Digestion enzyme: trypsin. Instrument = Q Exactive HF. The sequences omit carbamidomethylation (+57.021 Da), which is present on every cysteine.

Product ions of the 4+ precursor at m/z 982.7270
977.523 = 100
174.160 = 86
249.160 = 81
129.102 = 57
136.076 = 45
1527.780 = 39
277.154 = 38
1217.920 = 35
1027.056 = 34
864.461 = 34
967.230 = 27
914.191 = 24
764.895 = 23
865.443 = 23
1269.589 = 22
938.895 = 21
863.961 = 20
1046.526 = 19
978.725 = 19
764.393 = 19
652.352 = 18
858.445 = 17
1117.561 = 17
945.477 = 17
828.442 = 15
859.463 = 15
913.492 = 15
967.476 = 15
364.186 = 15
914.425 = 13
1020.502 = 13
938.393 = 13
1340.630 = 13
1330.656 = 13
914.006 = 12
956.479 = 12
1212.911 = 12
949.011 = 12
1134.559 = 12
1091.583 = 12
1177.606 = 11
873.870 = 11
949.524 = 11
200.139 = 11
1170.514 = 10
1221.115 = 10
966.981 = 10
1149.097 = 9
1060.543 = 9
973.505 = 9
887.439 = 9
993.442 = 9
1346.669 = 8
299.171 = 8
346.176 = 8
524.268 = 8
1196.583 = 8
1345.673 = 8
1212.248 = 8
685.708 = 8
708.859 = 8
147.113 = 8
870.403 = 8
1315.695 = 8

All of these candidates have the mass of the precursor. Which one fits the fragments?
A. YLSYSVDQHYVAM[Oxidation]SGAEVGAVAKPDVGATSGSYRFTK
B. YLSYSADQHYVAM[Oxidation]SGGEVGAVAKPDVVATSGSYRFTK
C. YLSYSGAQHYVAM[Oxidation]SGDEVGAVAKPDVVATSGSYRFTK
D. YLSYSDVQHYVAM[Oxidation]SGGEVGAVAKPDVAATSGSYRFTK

C, sequence YLSYSGAQHYVAM[Oxidation]SGDEVGAVAKPDVVATSGSYRFTK. Ion types: b and y; matched: 9 for A, 21 for B, 28 for C and 9 for D.

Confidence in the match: confident, 99%
Peak labels:
147.11	y1
858.45	y7
945.48	y8
1046.53	y9
1117.56	y10
1315.70	y12
1527.78	y14
764.39	y14++
828.44	y15++
863.96	y16++
913.49	y17++
949.01	y18++
977.52	y19++
1027.06	y20++
1091.58	y21++
1149.10	y22++
1177.61	y23++
1221.12	y24++
1134.56	y33+++
1217.92	y35+++
277.15	b2
364.19	b3
870.40	b8
1170.51	b10
1269.59	b11
1340.63	b12
873.87	b16++
938.39	b17++
129.10	y1-H2O
346.18	b3-H2O
249.16	a2
200.14	int. AK
299.17	int. GAVA
136.08	Imm-Y
764.90	y14++ isotope
864.46	y16++ isotope
938.90	b17++ isotope